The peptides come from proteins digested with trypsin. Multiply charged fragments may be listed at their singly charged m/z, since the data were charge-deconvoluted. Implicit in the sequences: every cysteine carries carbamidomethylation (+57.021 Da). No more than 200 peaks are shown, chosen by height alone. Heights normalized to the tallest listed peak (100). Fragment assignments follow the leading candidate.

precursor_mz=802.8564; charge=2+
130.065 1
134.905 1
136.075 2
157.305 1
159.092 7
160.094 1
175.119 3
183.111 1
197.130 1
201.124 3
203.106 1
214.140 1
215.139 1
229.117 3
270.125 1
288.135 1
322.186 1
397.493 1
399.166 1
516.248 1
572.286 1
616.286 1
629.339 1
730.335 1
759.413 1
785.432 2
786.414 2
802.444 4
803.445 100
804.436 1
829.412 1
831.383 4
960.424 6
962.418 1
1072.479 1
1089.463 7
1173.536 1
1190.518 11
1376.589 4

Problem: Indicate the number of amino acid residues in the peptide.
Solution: 12 amino acid residues.

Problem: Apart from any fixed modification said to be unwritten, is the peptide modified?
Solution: Negative.

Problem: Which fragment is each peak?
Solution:
y1 +R 175.119
y2 +F 322.186
y4 +YM 616.286
y5 +N 730.335
y6 +T 831.383
y7 +E 960.424
y8 +E 1089.463
y9 +T 1190.518
y10 +W 1376.589
b2 +VE 229.117
b4 +WT 516.248
a2 201.124
internal WT-H2O 270.125
internal WT 288.135
immonium Y 136.075
immonium W 159.092
immonium W 13C 160.094

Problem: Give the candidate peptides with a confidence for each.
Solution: VEWTEETNYMFR
Posterior probability: 0.99
Alternatives: nothing close

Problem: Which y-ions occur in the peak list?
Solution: y1, y2, y4, y5, y6, y7, y8, y9 and y10.

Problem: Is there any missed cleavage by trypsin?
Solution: None.